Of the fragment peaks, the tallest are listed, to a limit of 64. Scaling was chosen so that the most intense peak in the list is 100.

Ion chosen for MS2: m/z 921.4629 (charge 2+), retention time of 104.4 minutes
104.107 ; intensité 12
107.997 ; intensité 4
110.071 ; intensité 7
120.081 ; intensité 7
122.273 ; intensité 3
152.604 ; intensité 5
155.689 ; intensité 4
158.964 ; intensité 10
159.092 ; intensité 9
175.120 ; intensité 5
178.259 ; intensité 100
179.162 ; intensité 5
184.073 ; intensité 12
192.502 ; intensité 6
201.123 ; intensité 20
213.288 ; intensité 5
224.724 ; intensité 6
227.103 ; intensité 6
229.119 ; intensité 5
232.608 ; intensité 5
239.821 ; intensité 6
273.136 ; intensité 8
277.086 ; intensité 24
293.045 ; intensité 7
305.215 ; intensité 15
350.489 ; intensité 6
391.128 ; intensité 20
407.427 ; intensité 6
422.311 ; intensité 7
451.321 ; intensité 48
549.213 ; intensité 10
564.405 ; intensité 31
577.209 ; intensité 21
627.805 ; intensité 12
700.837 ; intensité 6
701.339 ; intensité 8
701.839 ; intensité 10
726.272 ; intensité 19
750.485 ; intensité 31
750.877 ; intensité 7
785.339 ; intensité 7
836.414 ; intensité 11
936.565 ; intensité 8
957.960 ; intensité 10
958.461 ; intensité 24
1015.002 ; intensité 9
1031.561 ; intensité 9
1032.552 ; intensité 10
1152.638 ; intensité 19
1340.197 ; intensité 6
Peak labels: {"y1 +K(+304.21)": 451.321, "y2 +L": 564.405, "y3 +W": 750.485, "y4 +W": 936.565, "y6 +SE": 1152.638, "b2 +M(+15.99)E": 277.086, "b3 +N": 391.128, "b4 +W": 577.209, "a4": 549.213, "immonium W": 159.092, "tag ion": 305.215}
Best hit: M(+15.99)ENWLSEWWLK(+304.21)
Probability correct: 0.99
Monoisotopic mass: 1840.9143 Da
Intensity explained: 36%
Bonds covered: 8 of 10
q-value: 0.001
Protein match: Carnitine O-acetyltransferase (Crat, P47934)
Residues: 94-104
Protein's organism: Mus musculus
Stretches of unproven order: M1-E2, S6-E7

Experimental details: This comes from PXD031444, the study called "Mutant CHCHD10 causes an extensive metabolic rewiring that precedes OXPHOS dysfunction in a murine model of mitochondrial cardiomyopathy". The sample originates from Mus musculus. Conditions of this sample: material: heart. Proteolytic enzyme: trypsin. MS2 spectra: HCD, acquired on Orbitrap Fusion Lumos.